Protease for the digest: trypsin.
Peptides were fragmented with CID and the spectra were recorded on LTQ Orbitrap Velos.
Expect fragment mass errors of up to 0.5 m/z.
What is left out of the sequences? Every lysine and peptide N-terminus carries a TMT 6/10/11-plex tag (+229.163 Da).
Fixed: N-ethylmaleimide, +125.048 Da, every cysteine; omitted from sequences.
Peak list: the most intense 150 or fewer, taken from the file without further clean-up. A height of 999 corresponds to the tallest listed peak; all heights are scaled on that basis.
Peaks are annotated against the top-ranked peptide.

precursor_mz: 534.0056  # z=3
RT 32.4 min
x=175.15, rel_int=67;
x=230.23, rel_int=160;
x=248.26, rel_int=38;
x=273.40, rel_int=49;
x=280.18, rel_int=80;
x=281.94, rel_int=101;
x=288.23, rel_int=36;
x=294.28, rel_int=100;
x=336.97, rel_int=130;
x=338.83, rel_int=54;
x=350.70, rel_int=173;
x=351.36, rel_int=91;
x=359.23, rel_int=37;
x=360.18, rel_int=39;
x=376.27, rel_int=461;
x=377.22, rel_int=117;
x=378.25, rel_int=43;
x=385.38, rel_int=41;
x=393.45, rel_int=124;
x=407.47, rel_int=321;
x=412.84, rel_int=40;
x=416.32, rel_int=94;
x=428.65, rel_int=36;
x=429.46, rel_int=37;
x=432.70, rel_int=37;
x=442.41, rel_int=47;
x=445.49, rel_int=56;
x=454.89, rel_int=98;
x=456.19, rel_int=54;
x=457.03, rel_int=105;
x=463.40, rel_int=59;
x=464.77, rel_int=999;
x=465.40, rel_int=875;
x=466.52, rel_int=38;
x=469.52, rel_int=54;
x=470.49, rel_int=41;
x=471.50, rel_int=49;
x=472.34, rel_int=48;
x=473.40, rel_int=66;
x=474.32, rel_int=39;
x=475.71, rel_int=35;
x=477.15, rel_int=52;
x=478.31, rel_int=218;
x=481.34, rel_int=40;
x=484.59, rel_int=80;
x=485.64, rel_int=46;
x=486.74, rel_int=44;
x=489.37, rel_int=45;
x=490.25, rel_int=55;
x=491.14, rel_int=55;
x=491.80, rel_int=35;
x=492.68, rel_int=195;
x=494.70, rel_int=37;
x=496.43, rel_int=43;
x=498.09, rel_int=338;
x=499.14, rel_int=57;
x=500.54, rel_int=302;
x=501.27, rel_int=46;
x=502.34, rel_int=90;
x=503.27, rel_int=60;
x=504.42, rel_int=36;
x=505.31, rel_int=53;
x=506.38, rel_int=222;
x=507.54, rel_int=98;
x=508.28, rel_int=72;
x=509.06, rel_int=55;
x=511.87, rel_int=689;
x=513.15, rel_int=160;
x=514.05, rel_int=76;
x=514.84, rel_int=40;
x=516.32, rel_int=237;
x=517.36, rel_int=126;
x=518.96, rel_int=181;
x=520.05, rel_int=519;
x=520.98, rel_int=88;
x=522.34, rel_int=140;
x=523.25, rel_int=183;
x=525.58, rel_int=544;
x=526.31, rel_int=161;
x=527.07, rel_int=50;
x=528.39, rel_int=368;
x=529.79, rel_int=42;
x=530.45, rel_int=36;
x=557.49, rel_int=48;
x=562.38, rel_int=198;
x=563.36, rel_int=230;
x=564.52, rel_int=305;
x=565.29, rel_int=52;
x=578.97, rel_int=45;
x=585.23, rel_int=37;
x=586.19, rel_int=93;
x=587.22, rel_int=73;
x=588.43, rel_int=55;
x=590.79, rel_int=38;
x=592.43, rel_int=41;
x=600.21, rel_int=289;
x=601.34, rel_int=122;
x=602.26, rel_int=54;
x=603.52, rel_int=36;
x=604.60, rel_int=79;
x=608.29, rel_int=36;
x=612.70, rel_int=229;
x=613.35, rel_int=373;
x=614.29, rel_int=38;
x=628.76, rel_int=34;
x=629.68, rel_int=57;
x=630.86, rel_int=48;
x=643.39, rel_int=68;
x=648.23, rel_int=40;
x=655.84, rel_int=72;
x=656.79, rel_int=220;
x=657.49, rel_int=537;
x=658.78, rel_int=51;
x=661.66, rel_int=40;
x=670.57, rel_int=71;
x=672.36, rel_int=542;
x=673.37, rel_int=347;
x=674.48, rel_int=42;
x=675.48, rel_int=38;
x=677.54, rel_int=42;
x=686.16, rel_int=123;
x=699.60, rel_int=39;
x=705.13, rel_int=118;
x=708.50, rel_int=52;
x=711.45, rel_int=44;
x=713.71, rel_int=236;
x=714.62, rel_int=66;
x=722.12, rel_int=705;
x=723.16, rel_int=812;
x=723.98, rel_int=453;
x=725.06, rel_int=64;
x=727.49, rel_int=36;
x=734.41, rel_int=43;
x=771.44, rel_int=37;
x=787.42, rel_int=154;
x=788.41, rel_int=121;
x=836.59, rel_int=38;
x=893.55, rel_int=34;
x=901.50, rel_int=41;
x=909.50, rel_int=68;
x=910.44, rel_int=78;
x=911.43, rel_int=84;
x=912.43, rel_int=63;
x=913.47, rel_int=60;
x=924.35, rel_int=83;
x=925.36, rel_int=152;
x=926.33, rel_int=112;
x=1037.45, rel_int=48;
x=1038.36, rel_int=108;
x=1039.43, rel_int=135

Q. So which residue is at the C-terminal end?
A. That is arginine (R).

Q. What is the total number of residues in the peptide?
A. It has 11 residues.

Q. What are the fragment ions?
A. 175.15 y1 | 288.23 y2 | 672.36 y7 | 336.97 y7^2 | 787.42 y8 | 294.28 b1^2 | 350.70 b2^2 | 407.47 b3^2 | 464.77 b4^2 | 500.54 b5^2 | 564.52 b7^2 | 600.21 b8^2 | 656.79 b9^2 | 713.71 b10^2 | 528.39 prec-H2O^3

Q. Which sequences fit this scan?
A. KLLDAAGANLR, 99%

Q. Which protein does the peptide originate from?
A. Glyoxylate reductase/hydroxypyruvate reductase (Grhpr, Q91Z53), residues 66 to 76.